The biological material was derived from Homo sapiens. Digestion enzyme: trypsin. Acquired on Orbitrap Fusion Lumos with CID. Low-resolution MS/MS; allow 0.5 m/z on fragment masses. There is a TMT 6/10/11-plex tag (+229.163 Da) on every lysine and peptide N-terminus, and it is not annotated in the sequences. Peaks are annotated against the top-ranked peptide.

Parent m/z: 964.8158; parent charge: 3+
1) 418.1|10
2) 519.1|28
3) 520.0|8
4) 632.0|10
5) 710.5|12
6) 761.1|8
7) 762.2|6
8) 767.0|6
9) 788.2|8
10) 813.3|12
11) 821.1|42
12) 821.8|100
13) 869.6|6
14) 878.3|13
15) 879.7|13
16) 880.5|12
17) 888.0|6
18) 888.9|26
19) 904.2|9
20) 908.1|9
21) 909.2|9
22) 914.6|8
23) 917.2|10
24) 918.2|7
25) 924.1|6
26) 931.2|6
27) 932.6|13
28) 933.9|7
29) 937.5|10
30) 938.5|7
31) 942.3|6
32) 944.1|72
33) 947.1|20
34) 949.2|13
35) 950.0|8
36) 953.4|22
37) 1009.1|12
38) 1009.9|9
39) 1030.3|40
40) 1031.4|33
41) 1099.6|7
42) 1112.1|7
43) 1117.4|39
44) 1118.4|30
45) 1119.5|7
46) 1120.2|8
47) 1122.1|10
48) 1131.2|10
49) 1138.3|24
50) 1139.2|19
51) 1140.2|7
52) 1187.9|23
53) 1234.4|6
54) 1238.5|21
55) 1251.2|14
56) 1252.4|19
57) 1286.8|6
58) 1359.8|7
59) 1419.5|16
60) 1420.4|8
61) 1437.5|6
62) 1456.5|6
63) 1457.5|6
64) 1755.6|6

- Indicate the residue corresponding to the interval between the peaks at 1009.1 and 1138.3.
  A residue mass of 129.0, that of glutamate (E), matches the observed gap of 129.2.

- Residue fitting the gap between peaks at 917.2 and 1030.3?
  They sit 113.1 apart, and that matches leucine or isoleucine (L/I) (residue mass 113.1).

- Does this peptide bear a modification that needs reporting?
  Yes; oxidation on M17.

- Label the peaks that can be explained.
  y3 418.1
y4 519.1
y5 632.0
y6 761.1
y7 908.1
y8 1009.1
y9 1138.3
y10 1251.2
y15++ 888.0
b5 788.2
b6 917.2
b7 1030.3
b11 1456.5
b13++ 821.8
b14++ 878.3
b15++ 942.3
b18++ 1131.2
b19++ 1187.9
b20++ 1238.5
b22++ 1359.8
y9-H2O 1120.2
y10-NH3 1234.4
y12-NH3 1419.5
b18-H2O++ 1122.1
y15-NH3++ or y15-H2O++ 879.7
b8 or y19++ 1117.4
y4 isotope 520.0
b6 isotope 918.2
y9 isotope 1139.2
y12-NH3 isotope 1420.4
b11 isotope 1457.5

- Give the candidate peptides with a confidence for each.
    QISTEEISPLENAIETM(+15.99)ELTNER - confident, 99%

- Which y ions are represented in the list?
  y3, y4, y5, y6, y7, y8, y9, y10 and y15.

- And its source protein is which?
  Dedicator of cytokinesis protein 5 (DOCK5, Q9H7D0), residues 1506 to 1528.

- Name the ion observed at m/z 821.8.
  m/z 821.8 is due to b13++, that is, the first 13 residues (QISTEEISPLENA), charge 2+.